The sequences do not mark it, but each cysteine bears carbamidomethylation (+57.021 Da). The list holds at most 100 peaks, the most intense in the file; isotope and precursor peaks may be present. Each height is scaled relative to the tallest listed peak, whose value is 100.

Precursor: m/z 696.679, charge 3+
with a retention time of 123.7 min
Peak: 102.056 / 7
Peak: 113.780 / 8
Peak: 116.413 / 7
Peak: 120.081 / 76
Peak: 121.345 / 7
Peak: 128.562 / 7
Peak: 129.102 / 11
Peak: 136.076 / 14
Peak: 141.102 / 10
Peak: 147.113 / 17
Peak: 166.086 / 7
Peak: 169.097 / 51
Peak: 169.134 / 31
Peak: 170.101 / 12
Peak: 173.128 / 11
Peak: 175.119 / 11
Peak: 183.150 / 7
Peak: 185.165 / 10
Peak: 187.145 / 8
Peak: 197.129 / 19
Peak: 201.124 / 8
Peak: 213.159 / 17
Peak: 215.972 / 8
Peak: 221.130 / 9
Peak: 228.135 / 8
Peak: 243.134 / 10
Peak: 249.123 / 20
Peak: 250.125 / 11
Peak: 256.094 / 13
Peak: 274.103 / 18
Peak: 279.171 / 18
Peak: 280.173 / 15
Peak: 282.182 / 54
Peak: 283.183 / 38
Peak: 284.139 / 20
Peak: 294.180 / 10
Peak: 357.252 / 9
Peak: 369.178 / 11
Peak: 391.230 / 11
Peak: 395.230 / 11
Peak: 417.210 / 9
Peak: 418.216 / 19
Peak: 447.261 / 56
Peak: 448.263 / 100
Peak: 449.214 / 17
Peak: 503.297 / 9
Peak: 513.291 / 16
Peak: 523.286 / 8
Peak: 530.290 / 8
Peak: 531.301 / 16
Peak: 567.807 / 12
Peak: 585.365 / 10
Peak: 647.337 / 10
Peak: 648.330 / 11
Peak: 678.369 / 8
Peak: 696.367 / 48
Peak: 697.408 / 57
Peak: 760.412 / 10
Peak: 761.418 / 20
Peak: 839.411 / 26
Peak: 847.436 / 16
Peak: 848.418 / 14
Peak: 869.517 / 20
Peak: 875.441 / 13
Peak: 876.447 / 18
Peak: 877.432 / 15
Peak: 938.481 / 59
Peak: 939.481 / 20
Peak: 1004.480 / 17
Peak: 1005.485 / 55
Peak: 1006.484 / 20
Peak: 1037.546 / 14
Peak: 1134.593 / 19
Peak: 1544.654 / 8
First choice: LEQDFSSFPVVTDDITFK - strong
Elemental formula: C96H142N20O32
Matched intensity: 20%
Cleavages seen: 8 of 17
Precursor neutral mass: 2087.015 Da
Order not shown by the fragments: L1-E2, Q3-F8, T12-I15
Explained peaks: 147.113 -> y1, 294.180 -> y2, 395.230 -> y3, 839.411 -> y7, 938.481 -> y8, 1037.546 -> y9, 1134.593 -> y10, 567.807 -> y10++, 243.134 -> b2, 129.102 -> y1-H2O, 102.056 -> imm(E), 120.081 -> imm(F), 939.481 -> y8 isotope

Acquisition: Proteolysis was carried out with trypsin. The experiment used HCD for fragmentation.